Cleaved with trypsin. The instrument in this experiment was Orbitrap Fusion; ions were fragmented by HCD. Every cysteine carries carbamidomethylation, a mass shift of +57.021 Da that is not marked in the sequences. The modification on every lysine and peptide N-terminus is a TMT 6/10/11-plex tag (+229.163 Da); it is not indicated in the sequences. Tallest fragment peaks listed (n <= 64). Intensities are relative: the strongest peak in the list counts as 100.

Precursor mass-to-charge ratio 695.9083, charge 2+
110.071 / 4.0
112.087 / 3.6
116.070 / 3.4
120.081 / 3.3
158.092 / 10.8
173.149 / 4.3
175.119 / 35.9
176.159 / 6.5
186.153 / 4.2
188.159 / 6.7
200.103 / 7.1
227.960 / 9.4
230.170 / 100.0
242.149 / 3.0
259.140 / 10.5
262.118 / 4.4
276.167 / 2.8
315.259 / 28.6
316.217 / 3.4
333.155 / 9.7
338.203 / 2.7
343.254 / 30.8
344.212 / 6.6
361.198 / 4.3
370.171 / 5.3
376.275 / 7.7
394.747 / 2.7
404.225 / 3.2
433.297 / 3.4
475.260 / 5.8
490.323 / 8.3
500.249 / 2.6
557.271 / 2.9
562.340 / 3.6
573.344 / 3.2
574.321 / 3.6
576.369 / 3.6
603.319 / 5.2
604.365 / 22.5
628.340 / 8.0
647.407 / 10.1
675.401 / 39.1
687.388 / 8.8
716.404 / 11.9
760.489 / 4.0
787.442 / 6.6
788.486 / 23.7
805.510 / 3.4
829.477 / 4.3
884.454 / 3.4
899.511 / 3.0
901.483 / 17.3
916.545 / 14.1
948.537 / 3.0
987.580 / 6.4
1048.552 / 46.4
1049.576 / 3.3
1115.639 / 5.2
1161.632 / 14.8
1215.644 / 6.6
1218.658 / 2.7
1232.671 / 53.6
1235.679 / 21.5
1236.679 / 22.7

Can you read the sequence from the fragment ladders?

The 2+ precursor at m/z 695.9083 corresponds to a neutral mass of 1389.802 Da.

Series: y; read from: C-terminus; start: water plus a proton (19.018):
y1 175.119: +156.101 = R
y2 276.167: +101.048 = T
y3 404.225: +128.058 = Q
y4 475.260: +71.035 = A
y5 603.319: +128.059 = Q
y6 716.404: +113.085 = L/I
y7 787.442: +71.038 = A
y8 901.483: +114.041 = N
y9 1048.552: +147.069 = F
Between the last y ion and the whole peptide (MH+): 342.26 = L/I with the terminal +229.16

With a proton (1.007) as the starting point, the b ladder from the N-terminus reads:
b1 343.254: +342.247 = L/I with the terminal +229.16
b2 490.323: +147.069 = F
b3 604.365: +114.042 = N
b4 675.401: +71.036 = A
b5 788.486: +113.085 = L/I
b6 916.545: +128.059 = Q
b7 987.580: +71.035 = A
b8 1115.639: +128.059 = Q
MH+ - H2O - last b ion: 257.16 = perhaps R + T (order unknown)

Assigned peptide IFNALQAQTR, theoretical mass 1389.793 Da. These steps cannot tell L from I.

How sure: high
Ions assigned:
112.087  imm. R-NH3
120.081  imm. F
158.092  y1-NH3
175.119  y1
200.103  internal-QA
230.170  whole tag
242.149  internal-LQ
259.140  y2-NH3
262.118  internal-FN
276.167  y2
315.259  a1
333.155  internal-FNA
343.254  b1
404.225  y3
475.260  y4
490.323  b2
576.369  a3
603.319  y5
604.365  b3
647.407  a4
675.401  b4
687.388  parent-NH3^2+
716.404  y6
760.489  a5
787.442  y7
788.486  b5
884.454  y8-NH3
899.511  b6-NH3
901.483  y8
916.545  b6
987.580  b7
1048.552  y9
1115.639  b8